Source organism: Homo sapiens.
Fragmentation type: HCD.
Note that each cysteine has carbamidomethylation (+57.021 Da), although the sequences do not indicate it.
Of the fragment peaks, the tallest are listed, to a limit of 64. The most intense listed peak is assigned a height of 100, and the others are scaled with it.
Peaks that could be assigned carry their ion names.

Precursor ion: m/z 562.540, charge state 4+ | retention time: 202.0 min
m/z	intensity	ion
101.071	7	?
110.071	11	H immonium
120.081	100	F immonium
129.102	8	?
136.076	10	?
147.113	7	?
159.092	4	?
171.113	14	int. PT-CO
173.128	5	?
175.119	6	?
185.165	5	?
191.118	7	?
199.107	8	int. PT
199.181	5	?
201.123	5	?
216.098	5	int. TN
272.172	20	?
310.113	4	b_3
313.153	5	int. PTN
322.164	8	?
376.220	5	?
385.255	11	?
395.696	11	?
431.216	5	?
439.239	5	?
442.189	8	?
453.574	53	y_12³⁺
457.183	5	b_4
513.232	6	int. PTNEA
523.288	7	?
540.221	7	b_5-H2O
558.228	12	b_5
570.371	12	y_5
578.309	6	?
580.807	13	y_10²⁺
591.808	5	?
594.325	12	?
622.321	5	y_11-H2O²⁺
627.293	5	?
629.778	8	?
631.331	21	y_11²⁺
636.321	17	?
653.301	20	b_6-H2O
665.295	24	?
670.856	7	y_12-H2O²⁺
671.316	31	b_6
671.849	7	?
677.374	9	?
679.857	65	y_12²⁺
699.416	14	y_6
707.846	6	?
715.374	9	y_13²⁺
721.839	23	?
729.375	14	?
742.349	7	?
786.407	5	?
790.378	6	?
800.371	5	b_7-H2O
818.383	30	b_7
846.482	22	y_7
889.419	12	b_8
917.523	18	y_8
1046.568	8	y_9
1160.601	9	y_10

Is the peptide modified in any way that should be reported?
No, nothing to report.

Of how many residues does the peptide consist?
20 residues in total.

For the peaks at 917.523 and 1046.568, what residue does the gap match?
Spacing 129.045 -> glutamate (E), residue mass 129.043.

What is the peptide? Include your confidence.
DGHFTLFAPTNEAFEKLPRG
Confidence in the match: 0.90
Close rivals: none close

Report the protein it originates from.
Periostin (POSTN, Q15063), residues 266 to 285.

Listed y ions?
y5, y6, y7, y8, y9, y10, y11, y12 and y13.

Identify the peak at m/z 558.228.
m/z 558.228 is due to b_5, that is, the first 5 residues (DGHFT), charge 1+.

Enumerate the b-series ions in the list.
b3, b4, b5, b6, b7 and b8.